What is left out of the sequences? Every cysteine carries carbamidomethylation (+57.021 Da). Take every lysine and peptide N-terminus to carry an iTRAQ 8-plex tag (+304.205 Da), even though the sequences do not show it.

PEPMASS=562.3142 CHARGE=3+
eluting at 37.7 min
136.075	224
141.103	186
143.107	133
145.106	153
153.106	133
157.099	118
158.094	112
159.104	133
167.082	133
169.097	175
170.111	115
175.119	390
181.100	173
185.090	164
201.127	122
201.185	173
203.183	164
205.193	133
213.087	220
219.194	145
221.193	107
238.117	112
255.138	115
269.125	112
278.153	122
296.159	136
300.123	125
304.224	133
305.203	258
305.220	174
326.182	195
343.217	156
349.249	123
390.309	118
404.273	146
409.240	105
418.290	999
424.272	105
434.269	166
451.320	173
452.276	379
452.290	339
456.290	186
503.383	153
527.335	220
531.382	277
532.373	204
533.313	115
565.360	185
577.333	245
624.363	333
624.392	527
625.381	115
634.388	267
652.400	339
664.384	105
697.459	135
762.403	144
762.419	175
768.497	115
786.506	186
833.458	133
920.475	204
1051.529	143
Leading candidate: FLSLSAGQTTLSR, near certain, 99%
Modifications: only the fixed ones | Chemical formula: C67[13C]7H125N20[15N]O23 | Mass error: -15.1 ppm | Share of listed intensity explained: 24% | Cleavages seen: 8 of 12 | Protein match: Mini-chromosome maintenance complex-binding protein (MCMBP, A0ABI7WYK6) | Order not fixed by the main ion series: G7-Q8, T9-S12
Marked peaks:
624.392	a3
175.119	y1
452.276	b1
652.400	b3
634.388	b3-H2O
577.333	y5
920.475	y9
565.360	b2
762.403	y7
833.458	y8
158.094	y1-NH3

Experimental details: Sample source (organism): Felis catus. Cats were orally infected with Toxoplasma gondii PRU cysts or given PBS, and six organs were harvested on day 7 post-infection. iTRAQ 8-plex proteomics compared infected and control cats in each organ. Sample conditions: time: 7 days post-infection. The sample was digested using trypsin. Note that the instrument was TripleTOF 5600.